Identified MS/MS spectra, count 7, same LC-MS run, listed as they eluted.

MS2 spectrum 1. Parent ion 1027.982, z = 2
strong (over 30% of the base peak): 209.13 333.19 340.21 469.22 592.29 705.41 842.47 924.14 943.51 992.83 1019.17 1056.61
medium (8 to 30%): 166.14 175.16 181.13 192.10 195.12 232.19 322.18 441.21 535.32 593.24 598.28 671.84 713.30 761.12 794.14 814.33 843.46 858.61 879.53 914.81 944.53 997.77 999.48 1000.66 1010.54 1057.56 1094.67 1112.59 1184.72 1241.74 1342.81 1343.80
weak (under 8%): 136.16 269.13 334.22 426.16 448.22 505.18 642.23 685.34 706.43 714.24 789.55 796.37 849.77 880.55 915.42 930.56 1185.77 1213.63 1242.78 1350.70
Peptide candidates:
1) AHMEEDTGKLTHLGSDTGR [confident, 99%]
Molecular formula: C83H135N27O32S
Calculated monoisotopic mass: 2053.9487 Da
Matched intensity: 86%
Backbone bonds with an ion: 18 of 18
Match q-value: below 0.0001
From protein: Aspartyl/glutamyl-tRNA(Asn/Gln) amidotransferase subunit B (gatB, A0QUX1)
Location: 138-156
Fragment ions:
y1+	175.16
y2+	232.19
y3+	333.19
y4+	448.22
y5+	535.32
y6+	592.29
y7+	705.41
y8+	842.47
y9+	943.51
y10+	1056.61
y11+	1184.72
y12+	1241.74
y13+	1342.81
y13++	671.84
y15++	794.14
y16++	858.61
y17++	924.14
y18++	992.83
b2+	209.13
b3+	340.21
b4+	469.22
b5+	598.28
b6+	713.30
b7+	814.33
b9+	999.48
b10+	1112.59
b11+	1213.63
b12+	1350.70
b14++	761.12
b2-NH3+	192.10
b3-H2O+	322.18
b7-H2O+	796.37
a2+	181.13
a4+	441.21
a6+	685.34
p-H2O++	1019.17
y6+ 13C	593.24
y7+ 13C	706.43
b6+ 13C	714.24
y8+ 13C	843.46
y9+ 13C	944.53
b9+ 13C	1000.66
y10+ 13C	1057.56
y11+ 13C	1185.77
y12+ 13C	1242.78
y13+ 13C	1343.80

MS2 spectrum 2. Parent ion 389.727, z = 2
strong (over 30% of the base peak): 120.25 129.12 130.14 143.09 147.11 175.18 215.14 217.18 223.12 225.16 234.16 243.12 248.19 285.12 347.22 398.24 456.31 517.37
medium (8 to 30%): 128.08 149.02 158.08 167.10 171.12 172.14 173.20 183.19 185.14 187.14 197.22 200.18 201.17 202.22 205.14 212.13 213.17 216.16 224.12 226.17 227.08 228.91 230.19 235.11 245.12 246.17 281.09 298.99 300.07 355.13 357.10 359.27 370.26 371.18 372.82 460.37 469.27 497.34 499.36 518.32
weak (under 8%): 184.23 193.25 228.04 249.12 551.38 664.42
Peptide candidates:
1) NFGLVTK [confident, 99%]
Molecular formula: C36H59N9O10
Calculated monoisotopic mass: 777.4385 Da
Matched intensity: 31%
Backbone bonds with an ion: 6 of 6
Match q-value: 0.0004
From protein: Lipoyl synthase (lipA, A0R075)
Location: 209-215
Fragment ions:
y1+	147.11
y2+	248.19
y3+	347.22
y4+	460.37
y5+	517.37
y6+	664.42
y1-H2O+	129.12
y2-H2O+	230.19
b2-NH3+	245.12
a2+	234.16
Imm-F	120.25
y5+ 13C	518.32

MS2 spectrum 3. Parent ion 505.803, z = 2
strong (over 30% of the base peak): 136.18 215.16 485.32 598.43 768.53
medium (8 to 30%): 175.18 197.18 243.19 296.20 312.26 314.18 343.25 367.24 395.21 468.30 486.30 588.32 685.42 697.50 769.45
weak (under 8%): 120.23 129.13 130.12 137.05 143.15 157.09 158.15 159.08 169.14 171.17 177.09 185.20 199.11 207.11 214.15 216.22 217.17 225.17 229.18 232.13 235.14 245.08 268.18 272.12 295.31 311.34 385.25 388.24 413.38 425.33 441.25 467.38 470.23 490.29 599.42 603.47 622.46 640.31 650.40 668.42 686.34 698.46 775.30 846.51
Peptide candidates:
1) ELAVIPVGGR [confident, 99%]
Molecular formula: C45H79N13O13
Calculated monoisotopic mass: 1009.5920 Da
Matched intensity: 59%
Backbone bonds with an ion: 7 of 9
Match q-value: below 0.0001
From protein: Aldehyde Dehydrogenase (MSMEI_2110, I7FAK0)
Location: 39-48
Fragment ions:
y1+	175.18
y2+	232.13
y4+	388.24
y5+	485.32
y6+	598.43
y7+	697.50
y8+	768.53
b2+	243.19
b3+	314.18
b4+	413.38
y2-H2O+	214.15
y5-NH3+	468.30
b2-H2O+	225.17
b3-H2O+	296.20
b4-H2O+	395.21
a2+	215.16
a4+	385.25
y5+ 13C	486.30
y6+ 13C	599.42
y7+ 13C	698.46
y8+ 13C	769.45

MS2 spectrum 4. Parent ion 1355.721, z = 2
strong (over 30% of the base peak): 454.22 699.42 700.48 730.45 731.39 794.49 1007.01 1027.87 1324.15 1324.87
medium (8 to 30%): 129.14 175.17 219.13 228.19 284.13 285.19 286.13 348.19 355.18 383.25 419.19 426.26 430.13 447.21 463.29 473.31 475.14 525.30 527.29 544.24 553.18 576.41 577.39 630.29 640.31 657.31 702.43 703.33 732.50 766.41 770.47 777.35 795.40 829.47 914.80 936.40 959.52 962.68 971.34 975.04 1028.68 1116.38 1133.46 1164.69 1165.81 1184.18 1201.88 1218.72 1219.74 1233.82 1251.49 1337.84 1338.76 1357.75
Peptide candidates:
1) AM[Oxidation]NNPIHPTGGITILHGSLAPEGAVVK [probable, 90%]
Molecular formula: C119H196N34O36S
Calculated monoisotopic mass: 2709.4272 Da
Matched intensity: 34%
Backbone bonds with an ion: 9 of 26
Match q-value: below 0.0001
From protein: Dihydroxy-acid dehydratase (ilvD, I7FCR6)
Location: 383-409
Fragment ions:
y5+	473.31
y7+	699.42
y8+	770.47
y12+	1164.69
y21++	1027.87
b2+	219.13
b4+	447.21
b5+	544.24
b6+	657.31
b7+	794.49
b20++	1007.01
y1-H2O+	129.14
y2-H2O+	228.19
b4-NH3+	430.13
b5-NH3+	527.29
b6-NH3+	640.31
b7-NH3+	777.35
a4+	419.19
a7+	766.41
y7+ 13C	700.48
b7+ 13C	795.40
y12+ 13C	1165.81

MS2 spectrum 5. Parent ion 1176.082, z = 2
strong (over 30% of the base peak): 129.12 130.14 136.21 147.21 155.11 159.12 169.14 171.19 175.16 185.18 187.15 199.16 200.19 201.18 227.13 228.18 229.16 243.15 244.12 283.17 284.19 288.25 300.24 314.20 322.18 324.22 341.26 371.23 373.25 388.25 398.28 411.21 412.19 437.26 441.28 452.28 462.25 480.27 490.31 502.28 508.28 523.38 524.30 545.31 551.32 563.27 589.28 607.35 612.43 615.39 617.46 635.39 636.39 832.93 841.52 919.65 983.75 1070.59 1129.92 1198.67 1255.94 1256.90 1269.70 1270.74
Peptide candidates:
1) GEHLAVNAYASATFPWYQLGR [probable, 90%]
Molecular formula: C109H155N29O30
Calculated monoisotopic mass: 2350.1495 Da
Matched intensity: 22%
Backbone bonds with an ion: 8 of 20
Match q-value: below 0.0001
From protein: Pyridoxine/pyridoxamine 5'-phosphate oxidase (pdxH, A0R420)
Location: 105-125
Fragment ions:
y1+	175.16
y5+	636.39
y7+	919.65
b2+	187.15
b3+	324.22
b4+	437.26
b5+	508.28
b6+	607.35
b2-H2O+	169.14
b5-H2O+	490.31
Imm-Y	136.21

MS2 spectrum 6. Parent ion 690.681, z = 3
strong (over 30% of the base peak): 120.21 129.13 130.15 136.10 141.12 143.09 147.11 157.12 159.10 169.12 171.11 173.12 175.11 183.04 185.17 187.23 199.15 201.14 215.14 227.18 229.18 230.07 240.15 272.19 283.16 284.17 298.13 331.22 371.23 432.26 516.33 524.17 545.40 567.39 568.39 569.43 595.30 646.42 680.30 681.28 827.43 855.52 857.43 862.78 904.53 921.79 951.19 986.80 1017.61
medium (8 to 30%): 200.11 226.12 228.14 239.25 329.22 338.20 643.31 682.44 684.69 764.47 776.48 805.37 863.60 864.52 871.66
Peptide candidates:
1) GDGVDVLEHMIGSNTLTGVR [confident, 99%]
Molecular formula: C86H144N26O31S
Calculated monoisotopic mass: 2069.0212 Da
Matched intensity: 24%
Backbone bonds with an ion: 12 of 19
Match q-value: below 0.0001
From protein: tRNA (guanine-N(7)-)-methyltransferase (trmB, I7G1F8)
Location: 142-161
Fragment ions:
y1+	175.11
y3+	331.22
y4+	432.26
y5+	545.40
y6+	646.42
y9+	904.53
y10+	1017.61
y12++	643.31
y14++	764.47
y16++	871.66
b2+	173.12
b3+	230.07
b4+	329.22
y1-H2O+	157.12
y15-H2O++ or y15-NH3++	805.37
p-H2O+++	684.69

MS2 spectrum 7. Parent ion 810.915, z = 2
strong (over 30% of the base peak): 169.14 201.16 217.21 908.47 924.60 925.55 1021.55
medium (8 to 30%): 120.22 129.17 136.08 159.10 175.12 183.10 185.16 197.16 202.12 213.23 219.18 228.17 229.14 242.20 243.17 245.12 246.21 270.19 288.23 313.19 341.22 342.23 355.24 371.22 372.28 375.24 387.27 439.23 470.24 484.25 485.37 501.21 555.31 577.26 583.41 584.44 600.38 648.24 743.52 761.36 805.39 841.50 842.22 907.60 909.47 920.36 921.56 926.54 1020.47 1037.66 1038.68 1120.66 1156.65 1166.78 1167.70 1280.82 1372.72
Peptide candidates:
1) DISNAVLFLASDEAR [confident, 99%]
Molecular formula: C70H113N19O25
Calculated monoisotopic mass: 1619.8155 Da
Matched intensity: 29%
Backbone bonds with an ion: 10 of 14
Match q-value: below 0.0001
Fragment ions:
y1+	175.12
y2+	246.21
y3+	375.24
y5+	577.26
y6+	648.24
y7+	761.36
y8+	908.47
y9+	1021.55
y10+	1120.66
b2+	229.14
b5+	501.21
b6+	600.38
y2-H2O+	228.17
b5-NH3+	484.25
a2+	201.16
a3+	288.23
Imm-F	120.22
b5-NH3+ 13C	485.37
y8+ 13C	909.47

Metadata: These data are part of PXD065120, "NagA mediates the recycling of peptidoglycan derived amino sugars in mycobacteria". The material is from Mycolicibacterium smegmatis. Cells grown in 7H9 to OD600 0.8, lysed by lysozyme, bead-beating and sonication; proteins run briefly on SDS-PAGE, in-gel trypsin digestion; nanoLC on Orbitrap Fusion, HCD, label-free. Sample conditions: material: whole cells; medium: Middlebrook 7H9; time: mid-exponential phase (OD600 0.8); genotype: wild type. The protease used was trypsin. What were the spectra measured on? Orbitrap Fusion. Fragment masses are of low resolution, good to about 0.5 m/z.